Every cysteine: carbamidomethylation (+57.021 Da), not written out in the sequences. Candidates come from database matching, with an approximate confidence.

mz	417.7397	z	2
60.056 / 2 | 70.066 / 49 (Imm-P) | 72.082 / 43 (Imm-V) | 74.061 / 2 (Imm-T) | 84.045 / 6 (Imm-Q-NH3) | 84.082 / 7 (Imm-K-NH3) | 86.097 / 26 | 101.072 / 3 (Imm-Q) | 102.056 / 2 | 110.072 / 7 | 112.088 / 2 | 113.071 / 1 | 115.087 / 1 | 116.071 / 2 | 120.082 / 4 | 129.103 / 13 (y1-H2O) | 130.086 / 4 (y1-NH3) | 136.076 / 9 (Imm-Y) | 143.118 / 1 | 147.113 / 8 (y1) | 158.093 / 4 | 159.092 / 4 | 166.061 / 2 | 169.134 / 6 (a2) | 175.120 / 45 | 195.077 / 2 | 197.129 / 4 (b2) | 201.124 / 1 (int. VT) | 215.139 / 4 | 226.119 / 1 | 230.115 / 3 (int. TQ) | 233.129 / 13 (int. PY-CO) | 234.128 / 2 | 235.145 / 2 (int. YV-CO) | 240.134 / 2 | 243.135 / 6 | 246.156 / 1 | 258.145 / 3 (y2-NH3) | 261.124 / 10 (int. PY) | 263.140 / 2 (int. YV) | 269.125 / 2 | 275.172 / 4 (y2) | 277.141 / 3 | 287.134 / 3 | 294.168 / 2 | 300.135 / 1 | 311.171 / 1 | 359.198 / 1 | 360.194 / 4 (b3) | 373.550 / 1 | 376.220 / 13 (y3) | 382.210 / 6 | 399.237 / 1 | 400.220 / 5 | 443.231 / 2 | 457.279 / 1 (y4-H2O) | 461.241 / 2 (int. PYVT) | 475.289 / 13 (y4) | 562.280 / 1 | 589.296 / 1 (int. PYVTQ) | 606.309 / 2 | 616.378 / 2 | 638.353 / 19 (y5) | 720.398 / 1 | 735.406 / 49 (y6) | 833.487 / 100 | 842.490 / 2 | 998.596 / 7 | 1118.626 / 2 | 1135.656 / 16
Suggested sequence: VPYVTQK
Probability correct: 99%
Competing matches: none found
Theoretical neutral mass: 833.4647 Da
Explained intensity: 51%
Cleavages seen: 6 of 6
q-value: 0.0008
From protein: Pyruvate dehydrogenase E1 component (aceE1, A0ABY3Z6V9)
Residues: 803-809
Measured neutral mass: 833.465 Da
Stretches of unproven order: none

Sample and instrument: Taxon: Streptomyces rimosus subsp. rimosus. The sample: material: cells. Enzyme: trypsin. Spectra from Q Exactive HF. Fragments with a clear isotope pattern were recalculated as singly charged ions.